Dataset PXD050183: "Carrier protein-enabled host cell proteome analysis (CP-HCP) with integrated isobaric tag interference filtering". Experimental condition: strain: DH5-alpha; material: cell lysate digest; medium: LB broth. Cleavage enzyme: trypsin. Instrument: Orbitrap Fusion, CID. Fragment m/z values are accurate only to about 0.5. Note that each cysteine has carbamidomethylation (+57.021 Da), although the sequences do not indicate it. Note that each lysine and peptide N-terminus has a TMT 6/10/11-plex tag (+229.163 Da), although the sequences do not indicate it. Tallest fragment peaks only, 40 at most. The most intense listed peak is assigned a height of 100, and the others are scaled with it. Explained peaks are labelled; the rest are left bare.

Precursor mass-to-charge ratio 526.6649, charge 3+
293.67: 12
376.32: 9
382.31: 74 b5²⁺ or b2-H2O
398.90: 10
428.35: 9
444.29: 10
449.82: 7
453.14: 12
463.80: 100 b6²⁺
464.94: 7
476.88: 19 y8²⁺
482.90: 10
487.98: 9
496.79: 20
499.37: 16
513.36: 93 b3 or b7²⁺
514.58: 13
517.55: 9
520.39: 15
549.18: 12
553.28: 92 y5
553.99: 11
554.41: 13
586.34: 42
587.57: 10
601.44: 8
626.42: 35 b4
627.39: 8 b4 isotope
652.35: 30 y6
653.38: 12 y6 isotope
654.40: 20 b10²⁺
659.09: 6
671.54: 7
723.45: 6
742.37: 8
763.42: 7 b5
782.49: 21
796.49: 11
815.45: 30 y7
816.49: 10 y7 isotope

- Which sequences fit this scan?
  GIIIHYVPALPR
Estimated confidence: 0.99
Alternative assignments: none close